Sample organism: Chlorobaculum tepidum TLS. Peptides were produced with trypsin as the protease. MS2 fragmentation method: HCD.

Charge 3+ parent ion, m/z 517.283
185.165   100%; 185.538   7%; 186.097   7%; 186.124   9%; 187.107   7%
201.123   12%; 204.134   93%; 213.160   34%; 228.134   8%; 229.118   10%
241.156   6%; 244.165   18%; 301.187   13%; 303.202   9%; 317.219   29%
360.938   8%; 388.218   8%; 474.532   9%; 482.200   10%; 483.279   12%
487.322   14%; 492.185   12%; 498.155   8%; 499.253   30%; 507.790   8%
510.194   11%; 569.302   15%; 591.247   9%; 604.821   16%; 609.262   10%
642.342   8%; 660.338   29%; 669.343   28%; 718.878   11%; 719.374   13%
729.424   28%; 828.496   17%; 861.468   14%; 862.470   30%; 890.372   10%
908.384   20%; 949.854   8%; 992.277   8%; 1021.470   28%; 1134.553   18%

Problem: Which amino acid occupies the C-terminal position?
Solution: Lysine (K)

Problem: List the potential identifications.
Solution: IVEAGDHVNQGLIGK, high, 99%

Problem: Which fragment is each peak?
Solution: 185.165 = a2 | 186.124 = y2-H2O | 187.107 = y2-NH3 | 201.123 = internal-VE-CO | 204.134 = y2 | 213.160 = b2 | 229.118 = internal-VE | 244.165 = y5^2 | 317.219 = y3 | 483.279 = y9^2 | 487.322 = y5 | 569.302 = y11^2 | 604.821 = y12^2 | 660.338 = y13-H2O^2 | 669.343 = y13^2 | 718.878 = y14^2 | 719.374 = y14^2 isotope | 729.424 = y7 | 828.496 = y8

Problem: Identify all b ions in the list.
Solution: b2.